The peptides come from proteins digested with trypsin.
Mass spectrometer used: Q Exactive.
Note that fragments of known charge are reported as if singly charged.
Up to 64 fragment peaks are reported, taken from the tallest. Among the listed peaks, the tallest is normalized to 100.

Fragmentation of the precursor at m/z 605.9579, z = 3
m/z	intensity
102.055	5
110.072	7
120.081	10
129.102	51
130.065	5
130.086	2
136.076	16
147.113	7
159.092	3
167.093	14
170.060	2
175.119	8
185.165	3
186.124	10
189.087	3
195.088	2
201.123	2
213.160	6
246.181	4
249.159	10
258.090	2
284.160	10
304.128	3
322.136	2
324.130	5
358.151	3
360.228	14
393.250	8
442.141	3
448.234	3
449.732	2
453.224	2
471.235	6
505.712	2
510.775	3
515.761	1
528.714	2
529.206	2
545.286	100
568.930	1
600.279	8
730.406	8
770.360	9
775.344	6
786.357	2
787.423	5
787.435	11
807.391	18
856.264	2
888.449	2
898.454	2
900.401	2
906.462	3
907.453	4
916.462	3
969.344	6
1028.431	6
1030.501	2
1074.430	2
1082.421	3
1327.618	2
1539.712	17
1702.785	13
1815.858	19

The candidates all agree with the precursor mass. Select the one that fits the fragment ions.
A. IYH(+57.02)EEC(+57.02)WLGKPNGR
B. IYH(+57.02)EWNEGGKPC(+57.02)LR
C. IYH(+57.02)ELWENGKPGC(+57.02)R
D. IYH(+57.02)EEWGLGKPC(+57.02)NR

Choice B, IYH(+57.02)EWNEGGKPC(+57.02)LR. The number of matched b and y ions is 6 for A, 15 for B, 7 for C and 6 for D.

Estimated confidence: 0.90
Fragment annotation: 102.055 is imm. E, 110.072 is imm. H, 136.076 is imm. Y, 159.092 is imm. W, 175.119 is y1, 186.124 is internal-GK, 249.159 is a2, 258.090 is internal-PC(+57.02), 324.130 is internal-H(+57.02)E, 358.151 is internal-YH(+57.02), 448.234 is y3, 449.732 is y8-H2O++, 453.224 is b3-H2O, 471.235 is b3, 515.761 is y9++, 545.286 is y4, 600.279 is b4, 730.406 is y6, 770.360 is y12++, 786.357 is b5, 787.423 is y7, 898.454 is y8-H2O, 900.401 is b6, 916.462 is y8, 1030.501 is y9, 1327.618 is y11-H2O, 1539.712 is y12, 1702.785 is y13, 1815.858 is precursor